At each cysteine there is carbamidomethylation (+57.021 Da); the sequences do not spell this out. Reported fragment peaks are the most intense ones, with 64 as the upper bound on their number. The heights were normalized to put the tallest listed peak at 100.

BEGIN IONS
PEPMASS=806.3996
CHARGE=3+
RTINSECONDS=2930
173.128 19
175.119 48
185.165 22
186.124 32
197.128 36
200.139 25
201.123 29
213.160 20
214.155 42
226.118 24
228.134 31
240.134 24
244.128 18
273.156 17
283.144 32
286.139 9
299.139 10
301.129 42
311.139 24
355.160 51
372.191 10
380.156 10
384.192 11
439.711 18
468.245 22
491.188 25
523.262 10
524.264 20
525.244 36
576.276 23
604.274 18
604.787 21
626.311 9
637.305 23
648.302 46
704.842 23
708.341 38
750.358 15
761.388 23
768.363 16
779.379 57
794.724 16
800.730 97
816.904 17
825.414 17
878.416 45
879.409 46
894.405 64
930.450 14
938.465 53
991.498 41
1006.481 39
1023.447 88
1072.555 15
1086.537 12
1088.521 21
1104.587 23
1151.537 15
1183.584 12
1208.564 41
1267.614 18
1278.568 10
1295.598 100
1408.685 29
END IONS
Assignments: 175.119 y1, 523.262 y4, 637.305 y5, 708.341 y6, 779.379 y7, 894.405 y8, 1023.447 y9, 1151.537 y10, 576.276 y10++, 1208.564 y11, 604.787 y11++, 1295.598 y12, 648.302 y12++, 1408.685 y13, 704.842 y13++, 761.388 y14++, 825.414 y15++, 938.465 y17++, 1088.521 y19++, 768.363 b6, 1278.568 y12-NH3, 816.904 y15-NH3++, 1006.481 y18-NH3++, 372.191 b3-NH3, 524.264 b4-H2O, 525.244 b4-NH3, 750.358 b6-H2O, 878.416 b7-H2O, 439.711 b7-H2O++, 991.498 b8-H2O, 1104.587 b9-H2O, 214.155 a2, 800.730 p-NH3+++, 173.128 internal IS-CO, 186.124 internal GK, 201.123 internal IS, 273.156 internal SGK, 301.129 internal FH[+15.9949], 355.160 internal PEQ, 380.156 internal H[+15.9949]PE, 468.245 internal PEQL
Candidates, best first:
  QLFH[+15.9949]PEQLISGKEDAANNYAR (confidence 75%)

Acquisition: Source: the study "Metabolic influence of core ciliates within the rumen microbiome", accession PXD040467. The sample was taken from Bos taurus. Sample details: material: rumen fluid; extract: SDS lysate, in-gel tryptic digest. Protease used: trypsin. Instrument | Q Exactive HF.